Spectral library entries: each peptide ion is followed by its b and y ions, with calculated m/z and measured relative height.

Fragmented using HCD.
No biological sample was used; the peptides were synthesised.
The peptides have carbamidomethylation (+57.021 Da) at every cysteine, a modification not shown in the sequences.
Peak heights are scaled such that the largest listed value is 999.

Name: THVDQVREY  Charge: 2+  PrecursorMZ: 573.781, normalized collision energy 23
(182.081,80) <y1>
(239.114,729) <b2>
(338.182,250) <b3>
(418.722,40) <b7²⁺>
(453.209,80) <b4>
(467.225,70) <y3>
(483.244,140) <b8²⁺>
(523.257,250) <y8²⁺>
(566.293,60) <y4>
(680.336,70) <b6>
(694.352,120) <y5>
(809.379,430) <y6>
(908.447,999) <y7>

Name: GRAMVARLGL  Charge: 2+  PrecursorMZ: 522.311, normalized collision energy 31
(132.102,111) <y1>
(189.123,259) <y2>
(214.130,259) <b2>
(285.167,37) <b3>
(302.207,74) <y3>
(371.711,518) <b7²⁺>
(416.207,74) <b4>
(428.253,74) <b8²⁺>
(456.763,111) <b9²⁺>
(458.309,37) <y4>
(493.800,74) <y9²⁺>
(515.276,222) <b5>
(529.346,407) <y5>
(586.313,148) <b6>
(628.414,444) <y6>
(759.455,481) <y7>
(830.492,999) <y8>

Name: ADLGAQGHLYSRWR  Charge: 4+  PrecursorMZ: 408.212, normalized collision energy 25
(175.119,20) <y1>
(187.071,170) <b2>
(300.155,10) <b3>
(339.851,20) <y7³⁺>
(357.177,10) <b4>
(358.858,20) <y8³⁺>
(384.201,30) <y5²⁺>
(401.544,60) <y9³⁺>
(425.223,170) <y10³⁺>
(440.743,60) <y6²⁺>
(444.230,589) <y11³⁺>
(481.925,290) <y12³⁺>
(509.272,90) <y7²⁺>
(520.267,40) <y13³⁺>
(537.783,559) <y8²⁺>
(601.812,410) <y9²⁺>
(637.331,220) <y10²⁺>
(665.842,999) <y11²⁺>

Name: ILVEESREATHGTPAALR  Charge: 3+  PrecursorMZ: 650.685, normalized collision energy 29
(175.119,80) <y1>
(227.175,300) <b2>
(264.169,10) <y5²⁺>
(326.244,30) <b3>
(411.733,110) <y8²⁺>
(462.257,20) <y9²⁺>
(514.275,10) <b9²⁺>
(527.330,240) <y5>
(564.798,10) <b10²⁺>
(628.378,50) <y6>
(633.328,80) <b11²⁺>
(640.347,20) <y12²⁺>
(661.839,80) <b12²⁺>
(683.863,130) <y13²⁺>
(685.399,280) <y7>
(712.362,110) <b13²⁺>
(748.384,120) <y14²⁺>
(796.407,20) <b15²⁺>
(812.906,440) <y15²⁺>
(822.458,40) <y8>
(831.926,20) <b16²⁺>
(862.440,999) <y16²⁺>
(888.468,20) <b17²⁺>
(918.982,240) <y17²⁺>
(923.506,20) <y9>
(956.505,10) <b8>
(994.543,10) <y10>
(1027.542,30) <b9>
(1128.589,110) <b10>

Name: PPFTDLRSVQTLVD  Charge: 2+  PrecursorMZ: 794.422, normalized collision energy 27
(134.045,70) <y1>
(233.113,130) <y2>
(443.229,50) <b4>
(447.245,50) <y4>
(507.274,60) <b9²⁺>
(558.256,170) <b5>
(571.304,140) <b10²⁺>
(573.312,150) <y10²⁺>
(621.828,380) <b11²⁺>
(678.370,959) <b12²⁺>
(727.904,999) <b13²⁺>
(745.896,120) <y13²⁺>
(1030.589,160) <y9>
(1141.600,80) <b10>
(1145.616,80) <y10>
(1242.648,60) <b11>
(1246.664,80) <y11>
(1355.732,80) <b12>
(1393.732,60) <y12>
(1490.785,90) <y13>

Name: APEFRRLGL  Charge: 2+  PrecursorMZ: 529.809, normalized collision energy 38
(132.102,176) <y1>
(169.097,353) <b2>
(189.123,235) <y2>
(298.140,176) <b3>
(379.209,294) <b6²⁺>
(381.243,999) <y6²⁺>
(445.764,59) <y7²⁺>
(458.309,235) <y4>
(464.262,235) <b8²⁺>
(494.290,529) <y8²⁺>
(890.521,59) <y7>

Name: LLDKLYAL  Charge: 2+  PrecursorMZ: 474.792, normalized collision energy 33
(132.102,819) <y1>
(203.139,500) <y2>
(227.175,420) <b2>
(342.202,60) <b3>
(366.202,140) <y3>
(470.297,609) <b4>
(479.286,50) <y4>
(583.381,240) <b5>
(607.381,180) <y5>
(722.408,999) <y6>
(746.445,200) <b6>
(817.482,290) <b7>
(835.492,420) <y7>

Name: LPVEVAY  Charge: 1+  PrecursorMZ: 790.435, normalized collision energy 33
(182.081,60) <y1>
(211.144,440) <b2>
(253.118,100) <y2>
(310.213,210) <b3>
(439.255,999) <b4>
(481.229,20) <y4>
(538.324,300) <b5>
(609.361,130) <b6>
(677.350,60) <y6>